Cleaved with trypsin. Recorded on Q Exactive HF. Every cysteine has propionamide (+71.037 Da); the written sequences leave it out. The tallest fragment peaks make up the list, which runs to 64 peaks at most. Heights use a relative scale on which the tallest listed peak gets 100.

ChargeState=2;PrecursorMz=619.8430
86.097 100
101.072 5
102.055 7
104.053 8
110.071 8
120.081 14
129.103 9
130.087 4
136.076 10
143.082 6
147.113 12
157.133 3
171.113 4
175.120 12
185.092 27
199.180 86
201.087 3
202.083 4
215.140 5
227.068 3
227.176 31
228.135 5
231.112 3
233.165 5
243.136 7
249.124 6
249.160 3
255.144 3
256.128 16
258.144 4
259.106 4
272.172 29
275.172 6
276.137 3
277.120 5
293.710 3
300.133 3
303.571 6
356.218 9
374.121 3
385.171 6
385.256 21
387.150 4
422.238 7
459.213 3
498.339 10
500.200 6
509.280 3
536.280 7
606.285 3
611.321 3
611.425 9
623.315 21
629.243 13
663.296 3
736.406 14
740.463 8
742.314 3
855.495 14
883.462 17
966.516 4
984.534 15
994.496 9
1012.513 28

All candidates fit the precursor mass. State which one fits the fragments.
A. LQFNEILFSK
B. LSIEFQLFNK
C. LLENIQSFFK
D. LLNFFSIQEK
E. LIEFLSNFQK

E: LIEFLSNFQK.

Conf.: very strong
Identified fragments: immonium L/I = 86.097; a2 = 199.180; b2 = 227.176; y8 = 1012.513; y5 = 623.315; y7 = 883.462; y6 = 736.406; immonium F = 120.081; y1 = 147.113; b3 = 356.218; y8-H2O = 994.496; y1-H2O = 129.103; y3 = 422.238; y4 = 536.280; immonium E = 102.055; internal IE = 243.136; internal EF-CO = 249.124; y2 = 275.172; internal IE-CO = 215.140; immonium Q = 101.072; internal EF = 277.120; y2-NH3 = 258.144; y1-NH3 = 130.087; internal EF-H2O = 259.106; internal SN = 202.083; y5-NH3 = 606.285; internal FQ = 276.137